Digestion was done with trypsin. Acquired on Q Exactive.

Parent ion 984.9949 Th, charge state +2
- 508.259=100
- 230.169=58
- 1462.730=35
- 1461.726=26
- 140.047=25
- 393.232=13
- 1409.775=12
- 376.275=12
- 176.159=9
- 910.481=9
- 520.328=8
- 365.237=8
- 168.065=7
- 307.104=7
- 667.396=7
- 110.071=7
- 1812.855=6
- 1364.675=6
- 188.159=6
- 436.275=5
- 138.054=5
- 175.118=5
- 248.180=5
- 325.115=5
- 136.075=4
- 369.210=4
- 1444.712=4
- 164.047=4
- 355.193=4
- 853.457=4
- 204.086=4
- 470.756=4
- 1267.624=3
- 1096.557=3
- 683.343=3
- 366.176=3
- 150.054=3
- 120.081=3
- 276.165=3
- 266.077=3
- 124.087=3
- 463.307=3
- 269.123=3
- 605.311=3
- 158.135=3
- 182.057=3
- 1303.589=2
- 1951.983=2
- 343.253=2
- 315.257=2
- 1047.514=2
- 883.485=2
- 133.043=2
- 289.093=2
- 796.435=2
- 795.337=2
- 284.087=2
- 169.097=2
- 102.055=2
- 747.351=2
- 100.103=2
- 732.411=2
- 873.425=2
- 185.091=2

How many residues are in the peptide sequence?
Residues: 14.

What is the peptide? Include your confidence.
[TMT6plex]-YDPPGNWGGEFGSK[TMT6plex]
Confidence: 0.99
Lower-ranked matches: none

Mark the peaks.
mz,ion
508.259,b(2)
230.169,whole tag
1462.730,y(12) 13C
1461.726,y(12)
393.232,b(1)
376.275,y(1)
910.481,y(7)
520.328,y(3)
365.237,a(1)
667.396,y(4)
1364.675,y(11)
136.075,immonium Y
1444.712,y(12)-NH3
853.457,y(6)
1267.624,y(10)
1096.557,y(8)
366.176,internal-PPGN
120.081,immonium F
463.307,y(2)
269.123,internal-PGN
605.311,b(3)
796.435,y(5)
102.055,immonium E
873.425,b(6)

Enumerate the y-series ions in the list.
y1, y2, y3, y4, y5, y6, y7, y8, y10, y11 and y12.

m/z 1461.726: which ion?
mz=1461.726; ion=y(12); description=the last 12 residues (PPGNWGGEFGSK), charge 1+